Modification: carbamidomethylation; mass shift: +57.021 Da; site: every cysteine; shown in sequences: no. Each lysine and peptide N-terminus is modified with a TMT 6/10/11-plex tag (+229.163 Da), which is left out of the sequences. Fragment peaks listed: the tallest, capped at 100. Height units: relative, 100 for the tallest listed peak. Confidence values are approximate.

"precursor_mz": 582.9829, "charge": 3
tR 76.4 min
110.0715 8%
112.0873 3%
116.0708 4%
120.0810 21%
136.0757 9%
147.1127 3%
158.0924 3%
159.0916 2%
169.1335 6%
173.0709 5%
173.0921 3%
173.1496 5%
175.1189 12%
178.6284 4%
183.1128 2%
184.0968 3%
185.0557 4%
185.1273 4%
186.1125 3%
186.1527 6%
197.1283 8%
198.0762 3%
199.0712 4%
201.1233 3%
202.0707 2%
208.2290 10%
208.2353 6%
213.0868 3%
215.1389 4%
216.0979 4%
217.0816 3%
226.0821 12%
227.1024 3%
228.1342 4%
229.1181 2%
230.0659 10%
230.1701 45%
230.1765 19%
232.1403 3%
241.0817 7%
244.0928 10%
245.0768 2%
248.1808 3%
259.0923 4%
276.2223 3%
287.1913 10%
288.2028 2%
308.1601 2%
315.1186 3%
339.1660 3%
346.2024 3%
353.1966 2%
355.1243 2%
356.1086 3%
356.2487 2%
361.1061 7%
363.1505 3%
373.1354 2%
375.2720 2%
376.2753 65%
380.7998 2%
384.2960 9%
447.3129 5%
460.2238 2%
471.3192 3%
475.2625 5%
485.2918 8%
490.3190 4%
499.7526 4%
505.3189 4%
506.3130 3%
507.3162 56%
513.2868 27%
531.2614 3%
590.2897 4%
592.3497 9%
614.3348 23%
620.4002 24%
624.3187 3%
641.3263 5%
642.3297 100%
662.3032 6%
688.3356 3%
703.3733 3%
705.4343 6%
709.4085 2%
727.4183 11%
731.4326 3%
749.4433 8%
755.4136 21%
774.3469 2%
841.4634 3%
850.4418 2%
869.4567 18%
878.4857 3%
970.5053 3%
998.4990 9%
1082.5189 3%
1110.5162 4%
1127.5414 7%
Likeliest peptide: GPEEINEELMK
ID confidence: very high, 99%
Precursor mass error: -0.4 ppm
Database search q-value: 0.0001
Source protein: Cytosolic phospholipase A2 (PLA2G4A, P47712)
Measured neutral mass: 1745.927 Da
Peak assignments: 216.0979 int(NE-CO) | 226.0821 int(NE-H2O) | 227.1024 int(PE) | 228.1342 int(IN) | 230.1701 tag ion | 241.0817 int(EE-H2O) | 244.0928 int(NE) | 259.0923 int(EE) | 287.1913 b1 | 355.1243 int(NEE-H2O) | 356.2487 a2 | 373.1354 int(NEE) | 376.2753 y1 | 485.2918 a3 | 507.3162 y2 | 513.2868 b3 | 614.3348 a4 | 620.4002 y3 | 624.3187 b4-H2O | 642.3297 b4 | 727.4183 a5 | 731.4326 y4-H2O | 749.4433 y4 | 755.4136 b5 | 841.4634 a6 | 869.4567 b6 | 878.4857 y5 | 970.5053 a7 | 998.4990 b7 | 1110.5162 b8-NH3 | 1127.5414 b8

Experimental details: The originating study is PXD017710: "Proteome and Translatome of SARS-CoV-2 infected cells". Sample organism: Homo sapiens. Conditions of this sample: run type: fraction series; material: cells; fraction: 1. enzyme=trypsin. MS2 spectra: HCD, acquired on Q Exactive HF.